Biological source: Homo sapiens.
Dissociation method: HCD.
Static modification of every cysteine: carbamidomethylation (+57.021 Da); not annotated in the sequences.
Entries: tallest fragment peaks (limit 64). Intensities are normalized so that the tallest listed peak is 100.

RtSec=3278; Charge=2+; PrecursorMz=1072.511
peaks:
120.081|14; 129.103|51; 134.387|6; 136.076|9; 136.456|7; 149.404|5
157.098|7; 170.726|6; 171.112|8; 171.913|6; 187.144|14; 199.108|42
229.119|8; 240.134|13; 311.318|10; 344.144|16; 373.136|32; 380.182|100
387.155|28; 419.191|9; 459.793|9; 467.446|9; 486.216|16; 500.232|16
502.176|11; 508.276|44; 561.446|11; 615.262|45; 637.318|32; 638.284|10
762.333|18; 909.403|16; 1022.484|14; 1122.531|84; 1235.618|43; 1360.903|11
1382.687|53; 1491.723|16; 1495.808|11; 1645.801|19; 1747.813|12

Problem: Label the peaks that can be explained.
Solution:
  120.081 imm. F
  129.103 a2+
  136.076 imm. Y
  157.098 b2+
  171.112 int IG
  199.108 int PT
  229.119 int DL
  344.144 int DDL
  373.136 int GDEA
  380.182 y3+
  387.155 b4+
  500.232 b5+
  508.276 y4+
  615.262 b6+
  637.318 y5+
  762.333 b7+
  909.403 b8+
  1022.484 b9+
  1122.531 y10+
  1235.618 y11+
  1382.687 y12+
  1747.813 b16-NH3+

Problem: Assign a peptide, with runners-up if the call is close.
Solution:
- GVDDLDFFIGDEAIEKPTY - almost certain, 99%

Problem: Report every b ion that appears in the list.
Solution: b2, b4, b5, b6, b7, b8 and b9.

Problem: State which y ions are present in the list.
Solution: y3, y4, y5, y10, y11 and y12.

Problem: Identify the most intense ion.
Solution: That peak, m/z 380.182, is y3+: the last 3 residues (PTY), charge 1+.